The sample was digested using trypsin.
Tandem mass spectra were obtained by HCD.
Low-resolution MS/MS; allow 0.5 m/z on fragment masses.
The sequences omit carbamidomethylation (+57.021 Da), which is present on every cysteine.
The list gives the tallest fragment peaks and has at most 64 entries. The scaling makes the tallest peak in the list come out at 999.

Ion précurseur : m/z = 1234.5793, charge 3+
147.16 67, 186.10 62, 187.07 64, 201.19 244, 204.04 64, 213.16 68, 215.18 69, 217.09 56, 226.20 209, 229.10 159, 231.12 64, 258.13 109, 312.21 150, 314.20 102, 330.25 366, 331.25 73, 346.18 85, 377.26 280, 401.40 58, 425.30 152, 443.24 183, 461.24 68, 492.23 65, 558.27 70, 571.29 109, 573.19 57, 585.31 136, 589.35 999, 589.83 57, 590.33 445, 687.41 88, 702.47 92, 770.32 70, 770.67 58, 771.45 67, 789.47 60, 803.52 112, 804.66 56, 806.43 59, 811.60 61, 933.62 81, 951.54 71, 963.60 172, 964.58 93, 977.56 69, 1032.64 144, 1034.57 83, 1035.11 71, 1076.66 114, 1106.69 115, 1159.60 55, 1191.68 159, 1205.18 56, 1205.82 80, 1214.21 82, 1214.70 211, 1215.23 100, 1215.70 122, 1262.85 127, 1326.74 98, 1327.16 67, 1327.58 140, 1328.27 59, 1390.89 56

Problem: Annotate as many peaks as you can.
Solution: y5 589.35 | b3 330.25 | y3 377.26 | a2 201.19 | b4 443.24 | y8 963.60 | y10 1191.68 | b2 229.10 | b4-H2O 425.30 | b3-H2O 312.21 | b9-H2O or b27-H2O+++ 1032.64 | y11 1262.85 | y9 1076.66 | y7 803.52 | y2-H2O 258.13 | y5-H2O 571.29 | y23++ 1326.74 | y8 13C 964.58 | y6 702.47 | b6 687.41 | y18++ 1034.57 | y21++ 1214.21 | b8 951.54 | b5 558.27 | y1 147.16 | y4 492.23 | y7 13C 804.66 | y21-H2O++ 1205.18

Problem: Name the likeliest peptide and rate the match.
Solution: DLTLDETYVPKPFDGESFTFHADICTLPDTEK, very strong